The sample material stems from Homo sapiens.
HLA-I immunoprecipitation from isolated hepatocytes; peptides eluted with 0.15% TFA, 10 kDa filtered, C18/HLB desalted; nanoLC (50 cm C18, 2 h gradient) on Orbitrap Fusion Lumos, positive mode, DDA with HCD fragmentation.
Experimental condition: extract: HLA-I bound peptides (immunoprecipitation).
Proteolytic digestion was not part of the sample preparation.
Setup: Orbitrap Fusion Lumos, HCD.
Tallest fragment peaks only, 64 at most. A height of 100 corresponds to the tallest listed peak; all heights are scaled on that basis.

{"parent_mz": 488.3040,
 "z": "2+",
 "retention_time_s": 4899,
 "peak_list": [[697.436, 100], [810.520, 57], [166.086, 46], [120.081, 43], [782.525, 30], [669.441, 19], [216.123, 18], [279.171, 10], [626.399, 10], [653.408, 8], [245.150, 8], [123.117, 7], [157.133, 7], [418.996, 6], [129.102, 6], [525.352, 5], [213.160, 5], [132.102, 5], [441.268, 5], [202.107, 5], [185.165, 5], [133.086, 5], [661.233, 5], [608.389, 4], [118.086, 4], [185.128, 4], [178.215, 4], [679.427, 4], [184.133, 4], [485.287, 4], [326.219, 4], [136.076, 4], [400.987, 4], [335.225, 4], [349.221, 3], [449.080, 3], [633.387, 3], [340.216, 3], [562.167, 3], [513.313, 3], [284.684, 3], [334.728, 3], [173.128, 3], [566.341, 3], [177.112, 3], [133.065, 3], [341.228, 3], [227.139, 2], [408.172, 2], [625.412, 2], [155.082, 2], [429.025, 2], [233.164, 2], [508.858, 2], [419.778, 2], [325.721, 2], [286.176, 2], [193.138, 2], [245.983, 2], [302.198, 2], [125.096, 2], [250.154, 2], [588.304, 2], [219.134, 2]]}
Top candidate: ALRALTALF (secure)
Modified residues: none; Molecular formula: C46H78N12O11; Calculated mass: 974.5913 Da; Intensity explained: 66%; Bond coverage: 6 of 8; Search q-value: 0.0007; Source protein: Ataxin-10 (ATXN10, Q9UBB4); Neutral mass: 974.593 Da; Stretches of unproven order: A1-L2, A4-L5
Ions assigned: 166.086: y1 | 279.171: y2 | 185.128: b2 | 341.228: b3 | 525.352: b5 | 626.399: b6 | 697.436: b7 | 349.221: b7^2 | 810.520: b8 | 608.389: b6-H2O | 679.427: b7-H2O | 340.216: b7-H2O^2 | 157.133: a2 | 669.441: a7 | 782.525: a8 | 286.176: internal ALT | 120.081: Imm-F